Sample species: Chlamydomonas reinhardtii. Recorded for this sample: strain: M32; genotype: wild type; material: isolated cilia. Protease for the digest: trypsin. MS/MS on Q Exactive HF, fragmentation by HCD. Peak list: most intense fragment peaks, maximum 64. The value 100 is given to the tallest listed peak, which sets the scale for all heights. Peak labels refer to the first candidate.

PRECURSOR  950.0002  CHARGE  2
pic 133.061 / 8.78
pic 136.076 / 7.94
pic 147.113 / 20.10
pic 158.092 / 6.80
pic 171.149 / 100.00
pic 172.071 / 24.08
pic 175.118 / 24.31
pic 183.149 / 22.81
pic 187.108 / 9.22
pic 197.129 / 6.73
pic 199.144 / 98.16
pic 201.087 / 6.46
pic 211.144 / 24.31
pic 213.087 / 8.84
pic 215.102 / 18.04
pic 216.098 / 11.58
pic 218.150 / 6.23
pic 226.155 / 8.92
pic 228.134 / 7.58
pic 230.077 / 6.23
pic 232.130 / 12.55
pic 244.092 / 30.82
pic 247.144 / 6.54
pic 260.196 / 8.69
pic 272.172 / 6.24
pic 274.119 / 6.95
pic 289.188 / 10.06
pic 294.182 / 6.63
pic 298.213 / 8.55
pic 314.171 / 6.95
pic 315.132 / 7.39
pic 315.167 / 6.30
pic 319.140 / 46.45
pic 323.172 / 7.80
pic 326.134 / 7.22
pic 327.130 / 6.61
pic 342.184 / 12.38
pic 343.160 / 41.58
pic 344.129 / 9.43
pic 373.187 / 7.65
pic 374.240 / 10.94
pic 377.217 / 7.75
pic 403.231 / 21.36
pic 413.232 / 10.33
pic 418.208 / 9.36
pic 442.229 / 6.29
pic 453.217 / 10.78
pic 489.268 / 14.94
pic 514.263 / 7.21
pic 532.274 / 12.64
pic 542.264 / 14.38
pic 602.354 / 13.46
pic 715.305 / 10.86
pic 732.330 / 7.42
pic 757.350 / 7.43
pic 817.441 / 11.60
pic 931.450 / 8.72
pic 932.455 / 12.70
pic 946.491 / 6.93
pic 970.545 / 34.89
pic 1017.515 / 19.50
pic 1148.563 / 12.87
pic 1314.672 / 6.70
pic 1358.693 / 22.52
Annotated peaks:
147.11  y1
260.20  y2
374.24  y3
489.27  y4
602.35  y5
817.44  y7
946.49  y8
1017.52  y9
1148.56  y10
1358.69  y12
199.14  b2
298.21  b3
413.23  b4
171.15  a2
314.17  internal VVD
342.18  internal PLM
343.16  internal VDQ
442.23  internal VVDQ
542.26  internal PLMAE
Likeliest peptide: VVVDQPLMAESQIDNLK (confidence 99%)
Chemical formula: C82H139N21O28S | Calculated monoisotopic mass: 1897.9819 Da | Mass error: +2.1 ppm | Bond coverage: 13 of 16 | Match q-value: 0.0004 | Residues the ladder does not order: P6-L7, S11-Q12